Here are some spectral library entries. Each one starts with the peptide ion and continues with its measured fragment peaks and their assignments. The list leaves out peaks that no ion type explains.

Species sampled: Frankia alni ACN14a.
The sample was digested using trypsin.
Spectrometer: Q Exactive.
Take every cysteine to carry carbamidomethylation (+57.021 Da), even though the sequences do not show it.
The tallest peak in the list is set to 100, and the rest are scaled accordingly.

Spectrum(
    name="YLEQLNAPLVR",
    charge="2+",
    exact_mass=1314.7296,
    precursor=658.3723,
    peak_list=[(101.0714, 11, "imm. Q"), (102.0554, 5, "imm. E"), (136.0759, 71, "imm. Y"), (141.1025, 5, "internal AP-CO"), (158.0925, 3, "y1-NH3"), (169.0975, 9, "internal AP"), (175.1192, 41, "y1"), (183.1492, 4, "internal PL-CO"), (211.1445, 5, "internal PL"), (214.1549, 4, "internal QL-CO"), (215.1398, 6, "internal LE-CO"), (228.1337, 5, "internal LN"), (240.0981, 16, "internal EQ-H2O"), (242.1490, 4, "internal QL"), (243.1337, 10, "internal LE"), (249.1599, 100, "a2"), (258.1082, 14, "internal EQ"), (274.1873, 6, "y2"), (277.1548, 45, "b2"), (282.1807, 4, "internal APL"), (353.1830, 6, "internal LEQ-H2O"), (371.1944, 10, "internal LEQ"), (388.1861, 3, "b3-H2O"), (406.1987, 11, "b3"), (467.2977, 8, "y4-NH3"), (484.3256, 46, "y4"), (534.2541, 5, "b4"), (555.3625, 27, "y5"), (652.3800, 5, "y6-NH3"), (669.4055, 67, "y6"), (782.4901, 49, "y7"), (893.5284, 8, "y8-NH3"), (910.5501, 41, "y8"), (1021.5804, 7, "y9-H2O"), (1022.5713, 8, "y9-NH3"), (1039.5911, 55, "y9"), (1152.6709, 5, "y10")]
)
Match probability: 99%

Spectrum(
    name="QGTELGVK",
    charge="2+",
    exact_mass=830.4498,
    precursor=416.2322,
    peak_list=[(72.0815, 51, "imm. V"), (74.0608, 24, "imm. T"), (84.0450, 32, "imm. E-H2O"), (84.0815, 36, "imm. K-NH3"), (86.0971, 72, "imm. L/I"), (101.0716, 17, "a1"), (102.0554, 24, "imm. E"), (129.1025, 80, "y1-H2O"), (130.0864, 53, "y1-NH3"), (147.1129, 100, "y1"), (158.0926, 12, "a2"), (168.0771, 9, "b2-H2O"), (169.0608, 21, "b2-NH3"), (186.0860, 2, "b2"), (246.1793, 12, "y2"), (269.1247, 10, "b3-H2O"), (270.1066, 9, "b3-NH3"), (303.2036, 50, "y3"), (343.1959, 2, "y7-H2O++"), (398.1644, 9, "b4-H2O"), (399.1485, 7, "b4-NH3"), (407.2275, 81, "p-H2O++"), (527.3212, 11, "y5-H2O"), (545.3264, 16, "y5"), (568.2723, 31, "b6-H2O"), (646.3713, 4, "y6"), (667.3369, 3, "b7-H2O")]
)
Match probability: 98%

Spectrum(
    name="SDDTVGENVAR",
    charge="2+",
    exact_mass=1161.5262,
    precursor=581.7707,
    peak_list=[(143.1181, 6, "internal VA-CO"), (158.0923, 2, "y1-NH3"), (171.1122, 3, "internal VA"), (173.1284, 9, "internal TV-CO"), (175.0715, 10, "a2"), (175.1191, 12, "y1"), (183.1130, 5, "internal TV-H2O"), (189.0871, 5, "internal DT-CO"), (199.0711, 4, "internal DT-H2O"), (201.1234, 7, "internal TV"), (203.0664, 26, "b2"), (217.0821, 12, "internal DT"), (229.1275, 2, "y2-NH3"), (246.1562, 9, "y2"), (286.1398, 4, "internal VGE"), (300.0837, 2, "b3-H2O"), (301.1140, 2, "internal GEN"), (314.0986, 4, "internal DDT-H2O"), (318.0934, 16, "b3"), (332.1096, 4, "internal DDT"), (345.2239, 3, "y3"), (391.1456, 1, "a4"), (400.1819, 2, "internal VGEN"), (401.1302, 26, "b4-H2O"), (419.1407, 18, "b4"), (442.2409, 2, "y4-NH3"), (459.2672, 12, "y4"), (500.1960, 5, "b5-H2O"), (588.3098, 7, "y5"), (627.3253, 2, "y6-H2O"), (628.3073, 3, "y6-NH3"), (645.3315, 100, "y6"), (727.3754, 1, "y7-NH3"), (744.3996, 34, "y7"), (845.4467, 14, "y8"), (942.4702, 1, "y9-H2O"), (960.4774, 12, "y9")]
)
Match probability: 99%

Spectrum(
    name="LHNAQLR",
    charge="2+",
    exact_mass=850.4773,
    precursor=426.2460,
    peak_list=[(86.0971, 15, "imm. L/I"), (101.0713, 3, "imm. Q"), (110.0717, 100, "imm. H"), (112.0871, 3, "imm. R-NH3"), (158.0925, 7, "y1-NH3"), (175.1194, 24, "y1"), (223.1555, 23, "a2"), (251.1504, 51, "b2"), (252.1091, 6, "internal HN"), (271.1781, 2, "y2-NH3"), (288.2021, 1, "y2"), (314.1452, 4, "internal NAQ"), (361.1909, 9, "y6-NH3++"), (365.1915, 4, "b3"), (369.7042, 84, "y6++"), (416.2597, 3, "y3"), (417.7335, 25, "p-NH3++"), (451.2033, 1, "internal HNAQ"), (487.2989, 21, "y4"), (584.3140, 6, "y5-NH3"), (601.3424, 76, "y5"), (738.3970, 3, "y6")]
)
Match probability: 99%

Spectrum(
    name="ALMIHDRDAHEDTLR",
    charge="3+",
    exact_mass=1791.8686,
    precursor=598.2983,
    peak_list=[(157.1337, 89, "a2"), (158.0918, 4, "y1-NH3"), (175.1191, 33, "y1"), (181.1077, 3, "internal AH-CO"), (185.1287, 52, "b2"), (209.1033, 7, "internal AH"), (217.1373, 20, "internal LM-CO"), (245.1317, 6, "internal LM"), (251.1509, 2, "internal IH"), (253.0921, 4, "internal HD"), (316.1691, 20, "b3"), (385.6928, 16, "y6++"), (389.2507, 35, "y3"), (421.2118, 19, "y7++"), (487.2559, 5, "y4-NH3"), (493.2425, 13, "y12+++"), (497.2191, 3, "internal MIHD"), (504.2782, 17, "y4"), (524.2220, 4, "internal HDRD"), (536.9231, 29, "y13+++"), (556.7762, 30, "y9++"), (574.6158, 13, "y14+++"), (580.7859, 3, "b10++"), (592.2895, 2, "p-H2O+++"), (592.6256, 5, "p-NH3+++"), (605.7756, 2, "y10-NH3++"), (614.2907, 26, "y10++"), (633.3212, 30, "y5"), (645.3052, 2, "b11++"), (673.8143, 8, "y11-H2O++"), (674.3065, 15, "y11-NH3++"), (682.8188, 88, "y11++"), (702.8171, 2, "b12++"), (730.3513, 4, "y12-H2O++"), (730.8527, 5, "y12-NH3++"), (739.3638, 82, "y12++"), (744.3387, 3, "b13-H2O++"), (795.8776, 4, "y13-H2O++"), (796.3735, 13, "y13-NH3++"), (804.8826, 100, "y13++"), (841.4128, 14, "y7"), (861.4254, 8, "y14++"), (952.4674, 20, "b8"), (956.4451, 6, "y8"), (1023.5025, 5, "b9")]
)
Match probability: 99%